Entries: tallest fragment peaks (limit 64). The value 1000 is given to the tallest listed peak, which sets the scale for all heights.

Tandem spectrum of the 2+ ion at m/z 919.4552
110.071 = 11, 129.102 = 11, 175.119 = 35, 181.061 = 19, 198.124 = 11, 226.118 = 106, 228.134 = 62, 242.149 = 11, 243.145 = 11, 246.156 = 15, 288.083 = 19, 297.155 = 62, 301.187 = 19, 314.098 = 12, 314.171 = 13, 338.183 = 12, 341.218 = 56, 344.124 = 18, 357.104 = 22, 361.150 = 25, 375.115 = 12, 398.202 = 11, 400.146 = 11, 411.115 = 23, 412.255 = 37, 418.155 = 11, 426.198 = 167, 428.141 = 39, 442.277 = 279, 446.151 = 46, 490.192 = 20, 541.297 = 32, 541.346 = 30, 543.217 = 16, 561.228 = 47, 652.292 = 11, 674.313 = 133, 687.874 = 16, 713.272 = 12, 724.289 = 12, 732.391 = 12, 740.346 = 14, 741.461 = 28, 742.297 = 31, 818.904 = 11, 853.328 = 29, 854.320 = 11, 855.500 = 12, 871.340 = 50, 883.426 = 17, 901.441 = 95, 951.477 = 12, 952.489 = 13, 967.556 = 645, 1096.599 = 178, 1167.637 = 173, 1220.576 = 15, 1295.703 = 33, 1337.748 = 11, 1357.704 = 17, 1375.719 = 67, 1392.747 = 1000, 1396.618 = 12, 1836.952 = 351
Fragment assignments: 175.119 (y(1)); 246.156 (y(2)); 442.277 (y(4)); 541.346 (y(5)); 741.461 (y(7)); 967.556 (y(9)); 1096.599 (y(10)); 1167.637 (y(11)); 1295.703 (y(12)); 1392.747 (y(13)); 732.391 (y(14)^2+); 288.083 (b(3)); 375.115 (b(4)); 446.151 (b(5)); 742.297 (b(8)); 871.340 (b(9)); 1396.618 (b(14)); 1375.719 (y(13)-NH3); 687.874 (y(13)-H2O^2+); 357.104 (b(4)-H2O); 428.141 (b(5)-H2O); 724.289 (b(8)-H2O); 853.328 (b(9)-H2O); 854.320 (b(9)-NH3); 418.155 (a(5)); 198.124 (int. PQ-CO); 226.118 (int. PQ); 297.155 (int. APQ); 426.198 (int. PQAE); 652.292 (int. PQAEPE)
Call: GDDSAPQAEPESLVPVAR
Confidence in the match: very likely
Mods: none | Theoretical neutral mass: 1836.8854 Da | Error: +5.7 ppm | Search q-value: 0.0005 | Precursor neutral mass: 1836.896 Da

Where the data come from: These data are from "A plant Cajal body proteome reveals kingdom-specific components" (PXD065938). The sample analysed here came from Nicotiana benthamiana. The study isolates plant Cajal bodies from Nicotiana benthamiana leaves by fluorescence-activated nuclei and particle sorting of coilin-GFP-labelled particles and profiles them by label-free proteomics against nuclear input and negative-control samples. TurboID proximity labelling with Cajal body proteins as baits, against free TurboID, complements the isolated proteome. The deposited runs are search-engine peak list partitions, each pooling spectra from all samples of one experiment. Recorded for this sample: material: leaf nuclear fractions and isolated Cajal bodies; extract: fluorescence-activated sorted nuclei and particles, crosslink reversed; method: label-free, Orbitrap Exploris 480, top20 HCD; pooled peak list. Proteolysis was carried out with trypsin. Peaks come from MaxQuant's processed lists, in which most multiply charged fragments are given as 1+.